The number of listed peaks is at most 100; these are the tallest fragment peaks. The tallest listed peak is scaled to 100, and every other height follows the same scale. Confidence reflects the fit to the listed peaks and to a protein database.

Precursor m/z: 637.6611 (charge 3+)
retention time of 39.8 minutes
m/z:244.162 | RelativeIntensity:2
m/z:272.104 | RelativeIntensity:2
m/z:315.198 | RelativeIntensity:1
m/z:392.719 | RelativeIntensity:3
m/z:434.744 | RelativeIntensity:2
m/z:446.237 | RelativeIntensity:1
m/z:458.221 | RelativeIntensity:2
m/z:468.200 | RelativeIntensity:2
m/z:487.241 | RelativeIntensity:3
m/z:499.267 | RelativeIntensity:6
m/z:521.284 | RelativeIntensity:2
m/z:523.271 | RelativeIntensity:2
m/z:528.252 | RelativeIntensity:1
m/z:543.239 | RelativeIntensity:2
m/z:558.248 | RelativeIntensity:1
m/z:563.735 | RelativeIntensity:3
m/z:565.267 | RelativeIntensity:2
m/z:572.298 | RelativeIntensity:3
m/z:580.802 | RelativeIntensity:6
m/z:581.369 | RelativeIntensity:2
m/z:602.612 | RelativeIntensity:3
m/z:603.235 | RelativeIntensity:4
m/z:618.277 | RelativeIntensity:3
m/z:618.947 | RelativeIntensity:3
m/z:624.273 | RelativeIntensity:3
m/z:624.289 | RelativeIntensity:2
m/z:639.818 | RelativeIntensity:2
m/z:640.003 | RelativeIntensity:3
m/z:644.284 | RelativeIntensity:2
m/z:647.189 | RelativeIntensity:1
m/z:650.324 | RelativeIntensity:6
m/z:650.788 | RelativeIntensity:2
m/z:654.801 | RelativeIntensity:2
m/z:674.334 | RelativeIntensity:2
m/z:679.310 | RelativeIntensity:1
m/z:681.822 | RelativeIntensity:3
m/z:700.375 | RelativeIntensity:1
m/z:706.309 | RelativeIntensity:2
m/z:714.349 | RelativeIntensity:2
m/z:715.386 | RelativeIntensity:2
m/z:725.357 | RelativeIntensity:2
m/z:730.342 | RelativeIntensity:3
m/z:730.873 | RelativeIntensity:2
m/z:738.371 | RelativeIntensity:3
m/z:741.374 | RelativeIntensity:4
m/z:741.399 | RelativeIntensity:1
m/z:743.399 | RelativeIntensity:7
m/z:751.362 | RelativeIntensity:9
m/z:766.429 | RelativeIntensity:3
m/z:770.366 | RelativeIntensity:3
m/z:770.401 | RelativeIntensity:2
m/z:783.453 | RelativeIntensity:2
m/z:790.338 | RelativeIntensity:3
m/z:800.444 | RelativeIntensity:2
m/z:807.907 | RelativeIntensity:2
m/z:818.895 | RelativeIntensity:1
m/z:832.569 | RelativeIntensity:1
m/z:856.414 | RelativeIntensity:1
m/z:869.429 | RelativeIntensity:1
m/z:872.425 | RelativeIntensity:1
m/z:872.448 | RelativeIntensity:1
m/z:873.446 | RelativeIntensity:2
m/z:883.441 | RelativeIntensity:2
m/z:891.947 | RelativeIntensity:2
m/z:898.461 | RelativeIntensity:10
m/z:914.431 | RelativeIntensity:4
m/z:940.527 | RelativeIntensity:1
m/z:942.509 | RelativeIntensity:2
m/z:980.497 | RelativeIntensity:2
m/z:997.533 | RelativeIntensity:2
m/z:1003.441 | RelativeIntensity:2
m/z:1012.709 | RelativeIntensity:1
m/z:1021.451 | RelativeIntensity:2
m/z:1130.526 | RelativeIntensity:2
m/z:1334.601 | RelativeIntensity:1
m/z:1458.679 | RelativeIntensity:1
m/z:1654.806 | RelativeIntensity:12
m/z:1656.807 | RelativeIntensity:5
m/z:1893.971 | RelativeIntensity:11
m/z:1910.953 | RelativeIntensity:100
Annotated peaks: y7 = 751.36; y8 +Y = 914.43; y13 = 1458.68; y15 +PV = 1654.81; y16++ +Q = 891.95; b5 = 581.37; b8 +SDD = 898.46; b9 +V = 997.53; b9++ = 499.27; b10++ +Y = 580.80; y14-H2O++ = 770.37; y15-H2O++ = 818.90; b9-NH3 = 980.50; b10-NH3++ = 572.30; parent = 1910.95
Sequence: KQPVKSDDVYDLASMSK
How sure: fairly high
Could also be: none
Modified residues: none; Formula: C82H135N21O29S; Theoretical neutral mass: 1909.9455 Da; Error: +8.3 ppm; Bond coverage: 7 of 16; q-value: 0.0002; From protein: CubicO group peptidase, beta-lactamase class C family (SAMN05444388_102367, A0A1M5J3V2); Taxon: Flavobacterium johnsoniae

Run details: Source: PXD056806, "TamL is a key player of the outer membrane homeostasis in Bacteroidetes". The biological source of the sample is Flavobacterium johnsoniae. Sample details: medium: CYE medium. Enzyme used for proteolysis: trypsin. The mass spectrometer was timsTOF Pro.